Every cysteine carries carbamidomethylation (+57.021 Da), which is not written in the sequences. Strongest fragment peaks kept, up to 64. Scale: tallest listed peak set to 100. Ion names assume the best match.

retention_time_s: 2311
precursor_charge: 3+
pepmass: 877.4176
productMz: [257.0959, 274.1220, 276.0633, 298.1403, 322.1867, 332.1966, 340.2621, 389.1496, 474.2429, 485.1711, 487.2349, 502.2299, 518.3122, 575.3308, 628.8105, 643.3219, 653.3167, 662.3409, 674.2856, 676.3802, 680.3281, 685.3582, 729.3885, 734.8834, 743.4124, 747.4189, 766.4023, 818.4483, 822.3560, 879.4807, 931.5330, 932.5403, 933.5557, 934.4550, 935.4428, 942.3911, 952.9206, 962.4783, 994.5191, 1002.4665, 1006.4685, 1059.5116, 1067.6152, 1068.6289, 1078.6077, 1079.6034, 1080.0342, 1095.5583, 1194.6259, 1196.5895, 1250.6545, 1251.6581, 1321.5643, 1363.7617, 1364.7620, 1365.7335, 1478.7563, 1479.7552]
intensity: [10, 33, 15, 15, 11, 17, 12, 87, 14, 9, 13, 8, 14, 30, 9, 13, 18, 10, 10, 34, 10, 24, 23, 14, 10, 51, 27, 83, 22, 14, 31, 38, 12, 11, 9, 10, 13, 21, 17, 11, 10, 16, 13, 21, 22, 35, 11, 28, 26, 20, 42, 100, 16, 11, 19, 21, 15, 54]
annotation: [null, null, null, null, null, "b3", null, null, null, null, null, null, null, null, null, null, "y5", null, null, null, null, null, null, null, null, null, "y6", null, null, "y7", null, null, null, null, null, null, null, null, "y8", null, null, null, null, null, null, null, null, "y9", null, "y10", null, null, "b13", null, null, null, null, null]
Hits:
1. ALFVENGDSDSEGLTTDIITEFEK (confidence 0.90)
Modified residues: none | Monoisotopic mass: 2629.2283 Da | Protein's organism: Myxococcus xanthus | Measured neutral mass: 2629.231 Da
Probable second peptide in the scan: LCDLGDFLAATGPVFR/2 at m/z 876.45, with 274.12 b2, 322.19 y2, 389.15 b3, 518.31 y4, 575.33 y5, 674.29 b6, 676.38 y6, 747.42 y7, 818.45 y8, 931.53 y9, 1078.61 y10, 1250.65 y12

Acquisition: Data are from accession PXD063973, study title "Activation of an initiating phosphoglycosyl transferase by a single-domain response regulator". The sample originates from Myxococcus xanthus DK 1622. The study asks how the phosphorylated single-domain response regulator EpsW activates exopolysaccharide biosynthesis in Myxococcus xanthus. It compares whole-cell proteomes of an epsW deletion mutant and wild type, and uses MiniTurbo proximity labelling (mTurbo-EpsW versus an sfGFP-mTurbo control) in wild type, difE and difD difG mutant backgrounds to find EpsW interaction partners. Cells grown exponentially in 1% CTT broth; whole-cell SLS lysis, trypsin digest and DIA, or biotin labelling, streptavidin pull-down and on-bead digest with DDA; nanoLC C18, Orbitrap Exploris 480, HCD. Sample details: strain: DK1622 background; material: cells. Protease: trypsin. Acquired on Orbitrap Exploris 480 with HCD.